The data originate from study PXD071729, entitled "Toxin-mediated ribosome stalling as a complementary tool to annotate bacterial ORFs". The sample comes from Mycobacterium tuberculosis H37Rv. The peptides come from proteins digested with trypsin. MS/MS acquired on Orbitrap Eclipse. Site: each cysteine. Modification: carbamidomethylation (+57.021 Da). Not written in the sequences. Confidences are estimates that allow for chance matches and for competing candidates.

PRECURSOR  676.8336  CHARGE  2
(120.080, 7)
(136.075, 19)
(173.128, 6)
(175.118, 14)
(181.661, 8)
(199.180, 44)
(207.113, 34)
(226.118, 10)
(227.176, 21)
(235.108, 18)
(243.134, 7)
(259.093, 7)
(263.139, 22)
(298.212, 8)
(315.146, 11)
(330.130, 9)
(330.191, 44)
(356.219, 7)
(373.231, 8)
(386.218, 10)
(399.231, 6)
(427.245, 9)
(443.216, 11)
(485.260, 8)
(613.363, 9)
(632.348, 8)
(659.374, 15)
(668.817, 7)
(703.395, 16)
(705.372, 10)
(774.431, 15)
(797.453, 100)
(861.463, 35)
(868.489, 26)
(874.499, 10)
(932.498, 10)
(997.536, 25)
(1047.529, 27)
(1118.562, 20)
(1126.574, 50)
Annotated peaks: 136.075 immonium Y; 175.118 y1; 207.113 a2; 235.108 b2; 632.348 y5; 703.395 y6; 774.431 y7; 861.463 y8; 932.498 y9; 1047.529 y10; 1118.562 y11
Candidate: AYAN[Deamidated]ASAAMNLVR, probability 99%
Mods: deamidation on N4 | Chemical formula: C57H93N17O19S | Calculated monoisotopic mass: 1351.6554 Da | Error: -2.1 ppm | Share of listed intensity explained: 30% | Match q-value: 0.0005 | Protein match: Phospho-2-dehydro-3-deoxyheptonate aldolase AroG (aroG, O53512) | Taxon: Mycobacterium tuberculosis | Measured neutral mass: 1351.653 Da